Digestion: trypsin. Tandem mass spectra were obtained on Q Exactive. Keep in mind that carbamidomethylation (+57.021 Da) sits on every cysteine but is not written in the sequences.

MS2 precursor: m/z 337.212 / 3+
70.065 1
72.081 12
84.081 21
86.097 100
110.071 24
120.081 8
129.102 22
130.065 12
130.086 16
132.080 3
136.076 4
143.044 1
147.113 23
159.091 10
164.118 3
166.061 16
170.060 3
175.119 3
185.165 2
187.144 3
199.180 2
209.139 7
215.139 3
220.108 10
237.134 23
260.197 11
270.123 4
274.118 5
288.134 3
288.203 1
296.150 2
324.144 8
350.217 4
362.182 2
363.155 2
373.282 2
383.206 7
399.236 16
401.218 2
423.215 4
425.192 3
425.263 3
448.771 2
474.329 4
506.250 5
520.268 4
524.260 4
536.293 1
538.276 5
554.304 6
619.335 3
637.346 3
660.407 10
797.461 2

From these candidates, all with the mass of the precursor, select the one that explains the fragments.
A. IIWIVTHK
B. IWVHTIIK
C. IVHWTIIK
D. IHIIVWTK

C, peptide IVHWTIIK.

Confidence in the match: near certain
Annotation:
72.081: immonium V
84.081: immonium K-17
86.097: immonium L/I
110.071: immonium H
129.102: y1-18
130.086: y1-17
147.113: y1
159.091: immonium W
185.165: a2
187.144: y3^2
209.139: int(VH-28)
215.139: int(TI)
237.134: int(VH)
260.197: y2
270.123: int(WT-18)
288.134: int(WT)
296.150: int(HW-28)
324.144: int(HW)
350.217: b3
373.282: y3
383.206: int(WTI-18)
399.236: y6^2
401.218: int(WTI)
423.215: int(VHW)
425.192: int(HWT)
448.771: y7^2
474.329: y4
524.260: int(VHWT)
536.293: b4
538.276: int(HWTI)
619.335: b5-18
637.346: b5
660.407: y5
797.461: y6